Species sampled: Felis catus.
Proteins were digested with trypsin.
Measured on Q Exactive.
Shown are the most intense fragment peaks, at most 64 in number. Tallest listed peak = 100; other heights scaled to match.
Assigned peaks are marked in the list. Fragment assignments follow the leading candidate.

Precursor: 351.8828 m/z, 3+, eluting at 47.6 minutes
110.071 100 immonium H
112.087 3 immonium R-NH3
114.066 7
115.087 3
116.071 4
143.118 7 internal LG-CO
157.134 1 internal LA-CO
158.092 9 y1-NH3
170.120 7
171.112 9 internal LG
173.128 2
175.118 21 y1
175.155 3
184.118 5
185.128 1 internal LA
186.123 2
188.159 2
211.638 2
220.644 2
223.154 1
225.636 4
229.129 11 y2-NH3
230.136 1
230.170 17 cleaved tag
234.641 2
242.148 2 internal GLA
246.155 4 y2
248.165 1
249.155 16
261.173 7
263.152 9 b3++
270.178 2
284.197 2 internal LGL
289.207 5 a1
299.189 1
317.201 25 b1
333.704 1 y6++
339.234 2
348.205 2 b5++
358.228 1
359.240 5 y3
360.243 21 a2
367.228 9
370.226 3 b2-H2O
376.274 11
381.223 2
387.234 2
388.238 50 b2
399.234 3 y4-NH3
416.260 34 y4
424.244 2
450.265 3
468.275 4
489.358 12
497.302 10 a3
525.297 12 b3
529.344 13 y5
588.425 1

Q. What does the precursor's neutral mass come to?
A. Multiplying (m/z − 1.00728) by 3 gives a neutral mass of 1052.627 Da.

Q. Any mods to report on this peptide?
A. Affirmative: a TMT 6/10/11-plex tag on the N-terminus.

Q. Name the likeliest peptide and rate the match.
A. [+229.1629]-SAHLGLAR [secure]

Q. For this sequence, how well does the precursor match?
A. The error is -2.6 ppm, given a calculated m/z of 351.8837.